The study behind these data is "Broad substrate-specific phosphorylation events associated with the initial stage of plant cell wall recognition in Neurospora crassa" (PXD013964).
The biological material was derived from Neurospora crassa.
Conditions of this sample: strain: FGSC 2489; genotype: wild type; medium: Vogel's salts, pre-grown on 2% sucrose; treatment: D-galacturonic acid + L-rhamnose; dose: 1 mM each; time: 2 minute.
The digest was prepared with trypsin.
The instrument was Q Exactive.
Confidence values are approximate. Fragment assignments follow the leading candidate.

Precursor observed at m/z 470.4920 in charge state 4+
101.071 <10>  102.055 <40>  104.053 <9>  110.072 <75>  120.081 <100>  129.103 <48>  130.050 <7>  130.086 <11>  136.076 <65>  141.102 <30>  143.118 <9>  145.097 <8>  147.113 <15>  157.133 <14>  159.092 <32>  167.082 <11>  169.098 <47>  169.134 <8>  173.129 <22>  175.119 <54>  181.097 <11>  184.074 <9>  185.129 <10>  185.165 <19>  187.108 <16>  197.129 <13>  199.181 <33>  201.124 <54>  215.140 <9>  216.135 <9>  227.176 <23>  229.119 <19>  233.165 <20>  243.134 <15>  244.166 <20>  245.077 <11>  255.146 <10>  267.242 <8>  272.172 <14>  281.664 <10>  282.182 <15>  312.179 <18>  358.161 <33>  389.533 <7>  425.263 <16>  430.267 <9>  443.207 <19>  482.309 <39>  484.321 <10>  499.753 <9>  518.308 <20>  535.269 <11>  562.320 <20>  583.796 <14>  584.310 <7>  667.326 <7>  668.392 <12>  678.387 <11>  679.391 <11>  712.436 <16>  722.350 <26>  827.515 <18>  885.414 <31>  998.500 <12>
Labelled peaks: Imm-E at 102.055; Imm-H at 110.072; Imm-Y at 136.076; y1 at 175.119; a2 at 199.181; b2 at 227.176; y4++ at 281.664; PAL internal at 282.182; y2 at 312.179; LED internal at 358.161; y9+++ at 389.533; y3 at 425.263; y6++ at 443.207; y7++ at 499.753; y8++ at 535.269; y4 at 562.320; y9++ at 583.796; y5 at 722.350; y6 at 885.414; y7 at 998.500
Candidates, best first:
1) ILEDLEPALYC(+57.02)HLHR (confidence 99%)
PTMs: carbamidomethylation on C11 | Intensity explained: 40% | Cleavages seen: 10 of 14 | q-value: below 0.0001 | Observed mass: 1877.939 Da